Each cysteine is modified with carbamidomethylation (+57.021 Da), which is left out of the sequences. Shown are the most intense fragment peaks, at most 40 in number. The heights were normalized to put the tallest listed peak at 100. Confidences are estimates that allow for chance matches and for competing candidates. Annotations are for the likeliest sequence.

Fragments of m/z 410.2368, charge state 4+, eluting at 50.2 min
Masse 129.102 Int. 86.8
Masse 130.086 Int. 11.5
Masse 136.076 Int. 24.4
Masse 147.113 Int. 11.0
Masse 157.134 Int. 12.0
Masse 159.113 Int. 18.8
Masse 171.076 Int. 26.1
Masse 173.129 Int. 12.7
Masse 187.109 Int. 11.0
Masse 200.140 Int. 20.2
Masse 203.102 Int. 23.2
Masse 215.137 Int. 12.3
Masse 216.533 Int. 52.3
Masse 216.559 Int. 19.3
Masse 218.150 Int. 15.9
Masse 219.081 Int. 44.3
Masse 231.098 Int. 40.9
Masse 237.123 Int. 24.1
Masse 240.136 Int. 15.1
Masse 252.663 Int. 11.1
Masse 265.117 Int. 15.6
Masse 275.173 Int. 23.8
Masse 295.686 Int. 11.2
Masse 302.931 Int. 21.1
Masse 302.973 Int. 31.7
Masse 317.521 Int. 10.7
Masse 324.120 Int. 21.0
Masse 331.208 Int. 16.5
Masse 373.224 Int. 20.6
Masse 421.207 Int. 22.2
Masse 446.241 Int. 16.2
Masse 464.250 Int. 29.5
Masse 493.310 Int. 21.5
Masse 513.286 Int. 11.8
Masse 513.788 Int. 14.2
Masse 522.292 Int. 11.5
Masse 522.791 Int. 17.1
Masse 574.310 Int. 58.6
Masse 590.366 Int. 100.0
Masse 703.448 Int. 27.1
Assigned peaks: 129.102 [y1-H2O], 130.086 [y1-NH3], 136.076 [immonium Y], 147.113 [y1], 200.140 [b2], 218.150 [y2], 295.686 [y5(2+)], 373.224 [int PFK], 446.241 [b4-H2O], 464.250 [b4], 493.310 [y4], 522.292 [y9-H2O(2+)], 522.791 [y9-NH3(2+)], 590.366 [y5], 703.448 [y6]
Best match: AKTYIQTELPFKAK
Confidence: 0.99
PTMs: none; Theoretical neutral mass: 1636.9188 Da; Precursor error: -0.5 ppm; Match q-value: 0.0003; Protein: Protein Wiz (WIZ, O95785); Location: 1371-1384

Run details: This one is from Homo sapiens. Protease: trypsin. Fragment spectra were generated by HCD and measured on Q Exactive HF.